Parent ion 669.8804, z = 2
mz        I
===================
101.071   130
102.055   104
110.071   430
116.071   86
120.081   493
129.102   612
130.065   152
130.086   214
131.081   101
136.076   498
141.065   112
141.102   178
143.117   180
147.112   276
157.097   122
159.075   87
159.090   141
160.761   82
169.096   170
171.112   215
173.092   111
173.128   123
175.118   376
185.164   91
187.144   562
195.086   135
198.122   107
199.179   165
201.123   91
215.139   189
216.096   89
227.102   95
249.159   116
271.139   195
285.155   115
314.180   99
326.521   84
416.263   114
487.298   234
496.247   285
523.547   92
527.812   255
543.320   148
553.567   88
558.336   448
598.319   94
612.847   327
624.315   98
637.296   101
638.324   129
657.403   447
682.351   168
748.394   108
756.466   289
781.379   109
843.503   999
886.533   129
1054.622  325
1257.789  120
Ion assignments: 175.118 [y1 +R], 416.263 [y4 +GLA], 487.298 [y5 +A], 558.336 [y6 +A], 657.403 [y7 +V], 756.466 [y8 +V], 843.503 [y9 +S], 543.320 [y10^2 +K(+114.04)], 496.247 [b4], 682.351 [b6 +SV], 101.071 [imm. Q]
Sequence: (-17.03)-QAAK(+114.04)SVVAAGLAR (prob. 99%)
Calculated mass: 1337.7415 Da | Matched intensity: 30% | Backbone bonds with an ion: 8 of 12 | Protein: S-adenosylmethionine synthase 3 (METK3, Q9SJL8) | Position in protein: 288-300 | Order not fixed by the main ion series: Q1-A3, G10-A12

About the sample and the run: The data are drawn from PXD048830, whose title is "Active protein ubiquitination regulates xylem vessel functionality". Sample from Arabidopsis thaliana. Experimental condition: material: seedling; treatment: dexamethasone (DEX); dose: 10 uM; time: 6 h; medium: Murashige and Skoog medium; extract: ubiquitin remnant (K-ε-GG) peptide immunoprecipitation. Digestion protease: trypsin. The spectra come from Q Exactive Plus, and fragmentation was by HCD.